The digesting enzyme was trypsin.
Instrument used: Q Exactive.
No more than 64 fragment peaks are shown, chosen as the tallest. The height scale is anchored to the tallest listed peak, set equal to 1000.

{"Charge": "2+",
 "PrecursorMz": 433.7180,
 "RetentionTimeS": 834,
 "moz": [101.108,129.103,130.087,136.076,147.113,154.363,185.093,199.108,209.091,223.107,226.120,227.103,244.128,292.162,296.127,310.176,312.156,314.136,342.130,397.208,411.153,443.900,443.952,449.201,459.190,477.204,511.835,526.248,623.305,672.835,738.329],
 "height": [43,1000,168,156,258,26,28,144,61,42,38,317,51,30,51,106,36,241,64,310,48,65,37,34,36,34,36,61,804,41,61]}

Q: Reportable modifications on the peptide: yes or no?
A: None to report.

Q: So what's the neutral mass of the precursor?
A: 865.421 Da [(m/z − 1.00728) × 2].

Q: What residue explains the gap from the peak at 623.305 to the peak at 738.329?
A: The observed gap, 115.024, agrees with the residue mass of aspartate (D), 115.027.

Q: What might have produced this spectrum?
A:
- KDPESYK: 99%

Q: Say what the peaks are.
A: {"147.11": "y_1", "310.18": "y_2", "397.21": "y_3", "526.25": "y_4", "623.31": "y_5", "312.16": "y_5^2", "738.33": "y_6", "244.13": "b_2", "129.10": "y_1-H2O", "130.09": "y_1-NH3", "226.12": "b_2-H2O", "227.10": "b_2-NH3", "101.11": "a_1", "314.14": "int PES", "342.13": "int DPE", "136.08": "imm Y"}

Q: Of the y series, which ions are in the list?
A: y1, y2, y3, y4, y5 and y6.